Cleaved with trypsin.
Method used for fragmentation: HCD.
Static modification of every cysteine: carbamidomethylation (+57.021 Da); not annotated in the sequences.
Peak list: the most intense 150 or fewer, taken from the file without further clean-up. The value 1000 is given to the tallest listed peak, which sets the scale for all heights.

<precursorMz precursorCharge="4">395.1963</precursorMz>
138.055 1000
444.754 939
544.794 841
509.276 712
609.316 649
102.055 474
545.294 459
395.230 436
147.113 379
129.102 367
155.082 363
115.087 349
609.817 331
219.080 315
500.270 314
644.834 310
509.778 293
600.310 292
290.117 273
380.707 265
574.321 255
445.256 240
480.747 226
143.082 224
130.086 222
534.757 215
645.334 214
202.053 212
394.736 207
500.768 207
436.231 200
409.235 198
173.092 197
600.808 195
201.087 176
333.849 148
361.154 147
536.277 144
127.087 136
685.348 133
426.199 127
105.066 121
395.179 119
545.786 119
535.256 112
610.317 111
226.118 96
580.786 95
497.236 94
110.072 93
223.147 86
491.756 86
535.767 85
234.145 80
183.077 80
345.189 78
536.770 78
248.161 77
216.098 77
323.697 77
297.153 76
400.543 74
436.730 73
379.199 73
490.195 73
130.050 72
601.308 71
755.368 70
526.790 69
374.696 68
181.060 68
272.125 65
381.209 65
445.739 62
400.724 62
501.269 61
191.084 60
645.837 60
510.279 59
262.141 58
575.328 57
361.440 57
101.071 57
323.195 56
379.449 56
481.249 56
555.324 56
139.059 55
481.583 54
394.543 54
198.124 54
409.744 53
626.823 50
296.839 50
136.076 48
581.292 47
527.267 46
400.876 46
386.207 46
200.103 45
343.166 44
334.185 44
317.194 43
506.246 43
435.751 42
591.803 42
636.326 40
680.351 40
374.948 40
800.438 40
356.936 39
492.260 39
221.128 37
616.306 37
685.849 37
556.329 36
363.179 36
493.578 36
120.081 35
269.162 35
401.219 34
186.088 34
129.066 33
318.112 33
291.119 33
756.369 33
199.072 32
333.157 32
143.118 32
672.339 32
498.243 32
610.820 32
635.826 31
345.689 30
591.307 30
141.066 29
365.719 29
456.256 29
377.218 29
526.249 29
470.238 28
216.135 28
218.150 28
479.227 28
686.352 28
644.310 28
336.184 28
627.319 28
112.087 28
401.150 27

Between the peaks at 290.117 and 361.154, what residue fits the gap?
A difference of 71.037 is observed; it matches alanine (A), residue mass 71.037.

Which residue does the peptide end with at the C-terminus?
Lysine, K.

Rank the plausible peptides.
AM(ox)AAEAEASREARAK (high, 99%)

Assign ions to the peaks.
444.754,y8^2+
544.794,y10^2+
509.276,y9^2+
609.316,y11^2+
102.055,immonium E
545.294,y10^2+ iso1
147.113,y1
129.102,y1-18
155.082,b2-64
115.087,AA-28 internal
609.817,y11^2+ iso1
219.080,b2
500.270,y9-18^2+
644.834,y12^2+
509.778,y9^2+ iso1
600.310,y11-18^2+
290.117,b3
445.256,y8^2+ iso1
143.082,AA internal
130.086,y1-17
645.334,y12^2+ iso1
500.768,y9-18^2+ iso1
409.235,y7^2+
173.092,AE-28 internal
600.808,y11-18^2+ iso1
201.087,AE internal
361.154,b4
536.277,y10-17^2+
426.199,b5-64
610.317,y11^2+ iso2
226.118,b3-64
497.236,b6-64
223.147,y4^2+
183.077,AE-18 internal
297.153,b4-64
379.199,prec-64^4+
490.195,b5
601.308,y11-18^2+ iso2
272.125,AAE internal
400.724,y7-17^2+
501.269,y9-18^2+ iso2
191.084,a2
645.837,y12^2+ iso2
510.279,y9^2+ iso2
379.449,prec-64^4+ iso1
296.839,y8^3+
435.751,y8-18^2+
636.326,y12-17^2+
680.351,y13^2+
800.438,y7-17
291.119,b3 iso1
333.157,a4
498.243,b6-64 iso1
610.820,y11^2+ iso3
635.826,y12-18^2+
365.719,y6^2+
218.150,y2
112.087,immonium R-17

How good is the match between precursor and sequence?
Calculation gives m/z 395.1980, hence an error of -4.2 ppm.

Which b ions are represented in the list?
b2, b3, b4 and b5.

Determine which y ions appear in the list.
y1, y2, y4, y6, y7, y8, y9, y10, y11, y12 and y13.